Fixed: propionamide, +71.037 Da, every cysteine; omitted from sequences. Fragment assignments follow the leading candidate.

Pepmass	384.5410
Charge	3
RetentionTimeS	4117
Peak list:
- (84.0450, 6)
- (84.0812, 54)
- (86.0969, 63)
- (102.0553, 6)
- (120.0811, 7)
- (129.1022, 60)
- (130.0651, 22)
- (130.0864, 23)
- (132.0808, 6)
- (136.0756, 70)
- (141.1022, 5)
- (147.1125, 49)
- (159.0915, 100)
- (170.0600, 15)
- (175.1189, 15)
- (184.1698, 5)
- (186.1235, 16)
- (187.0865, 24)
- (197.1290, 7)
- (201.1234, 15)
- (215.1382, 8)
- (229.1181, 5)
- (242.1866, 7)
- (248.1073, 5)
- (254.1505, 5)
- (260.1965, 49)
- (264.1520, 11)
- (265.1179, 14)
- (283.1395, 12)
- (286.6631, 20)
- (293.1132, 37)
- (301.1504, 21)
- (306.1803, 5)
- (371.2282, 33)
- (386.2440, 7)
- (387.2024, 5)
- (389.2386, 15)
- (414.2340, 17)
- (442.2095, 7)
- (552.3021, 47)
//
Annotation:
- y1, 147.1125
- y2, 260.1965
- y3, 389.2386
- y4, 552.3021
- b2, 186.1235
- b3, 301.1504
- b4, 414.2340
- y1-H2O, 129.1022
- y1-NH3, 130.0864
- y2-H2O, 242.1866
- y3-H2O, 371.2282
- b3-H2O, 283.1395
- int(DL-CO), 201.1234
- int(DL), 229.1181
- int(YE-CO), 265.1179
- int(YE), 293.1132
- immonium E-H2O, 84.0450
- immonium K-NH3, 84.0812
- immonium L/I, 86.0969
- immonium E, 102.0553
- immonium Y, 136.0756
- immonium W, 159.0915
Peptide: GKDLWYEIK (99%)
Modified residues: none
Monoisotopic mass: 1150.6023 Da
Mass error: -0.9 ppm
Bond coverage: 7 of 8
Precursor neutral mass: 1150.601 Da

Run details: The study isolates and characterises a virophage (PgVV-14T) that co-infects the alga Phaeocystis globosa together with the giant virus PgV-14T. Proteomics was done on purified viral particles, a virophage-only lysate, and infected versus control cells at early, middle and late infection (4, 6 and 8 h). Sample conditions: method: Q Exactive HF. The enzyme used for digestion was trypsin. Fragmentation type: HCD.